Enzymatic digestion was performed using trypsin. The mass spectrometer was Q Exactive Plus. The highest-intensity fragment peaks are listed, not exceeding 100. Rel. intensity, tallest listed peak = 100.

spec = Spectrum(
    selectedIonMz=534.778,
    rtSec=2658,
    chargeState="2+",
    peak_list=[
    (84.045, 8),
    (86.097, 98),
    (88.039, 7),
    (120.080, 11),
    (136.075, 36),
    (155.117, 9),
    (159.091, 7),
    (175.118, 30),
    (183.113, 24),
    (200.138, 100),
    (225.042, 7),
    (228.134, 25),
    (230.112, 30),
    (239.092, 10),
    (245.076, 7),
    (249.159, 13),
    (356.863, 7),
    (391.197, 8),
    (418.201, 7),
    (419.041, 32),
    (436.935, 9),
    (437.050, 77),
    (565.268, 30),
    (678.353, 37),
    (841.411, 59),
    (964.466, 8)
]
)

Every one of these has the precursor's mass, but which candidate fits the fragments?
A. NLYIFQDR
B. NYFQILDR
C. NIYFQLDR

The answer is A, NLYIFQDR. The b and y ion matches total 7 for A, 1 for B and 5 for C.

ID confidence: 0.99
Peak assignments: imm. Q-NH3 (84.045), imm. L/I (86.097), imm. D (88.039), imm. F (120.080), imm. Y (136.075), y1 (175.118), a2 (200.138), b2 (228.134), b3 (391.197), y3 (418.201), y4 (565.268), y5 (678.353), y6 (841.411)